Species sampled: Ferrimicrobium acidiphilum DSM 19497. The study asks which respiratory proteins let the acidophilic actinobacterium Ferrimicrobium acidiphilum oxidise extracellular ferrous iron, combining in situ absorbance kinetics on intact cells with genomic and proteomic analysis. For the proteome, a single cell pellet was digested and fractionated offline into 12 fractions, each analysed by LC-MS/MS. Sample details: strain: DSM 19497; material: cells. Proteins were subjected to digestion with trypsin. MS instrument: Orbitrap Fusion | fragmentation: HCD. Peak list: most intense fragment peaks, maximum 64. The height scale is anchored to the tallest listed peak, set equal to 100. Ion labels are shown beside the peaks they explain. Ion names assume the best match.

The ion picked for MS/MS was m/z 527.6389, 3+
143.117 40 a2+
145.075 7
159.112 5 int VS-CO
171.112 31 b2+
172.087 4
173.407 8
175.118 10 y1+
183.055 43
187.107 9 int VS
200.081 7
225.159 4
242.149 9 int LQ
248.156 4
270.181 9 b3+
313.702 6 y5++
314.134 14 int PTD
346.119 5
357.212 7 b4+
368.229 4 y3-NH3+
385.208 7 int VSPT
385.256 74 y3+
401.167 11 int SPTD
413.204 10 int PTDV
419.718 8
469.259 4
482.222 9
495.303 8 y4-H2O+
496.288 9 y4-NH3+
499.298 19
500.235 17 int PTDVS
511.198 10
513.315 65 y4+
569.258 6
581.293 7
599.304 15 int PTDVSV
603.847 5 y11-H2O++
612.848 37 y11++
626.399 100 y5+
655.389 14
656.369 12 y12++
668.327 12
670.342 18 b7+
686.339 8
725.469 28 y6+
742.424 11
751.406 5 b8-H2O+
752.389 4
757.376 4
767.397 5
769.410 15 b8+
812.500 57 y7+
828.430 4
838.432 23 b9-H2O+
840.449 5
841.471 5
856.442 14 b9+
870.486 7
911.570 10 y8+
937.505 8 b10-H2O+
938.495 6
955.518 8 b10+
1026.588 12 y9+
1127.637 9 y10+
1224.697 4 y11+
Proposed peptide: AVVSPTDVSVLQPLR (confidence 0.99)
Modified residues: none
Mass error: +1.0 ppm
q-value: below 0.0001
From protein: Sortase family protein (FEAC_29100, A0A0D8FPY8)
Location: 154-168
Species: Ferrimicrobium acidiphilum
Measured neutral mass: 1579.895 Da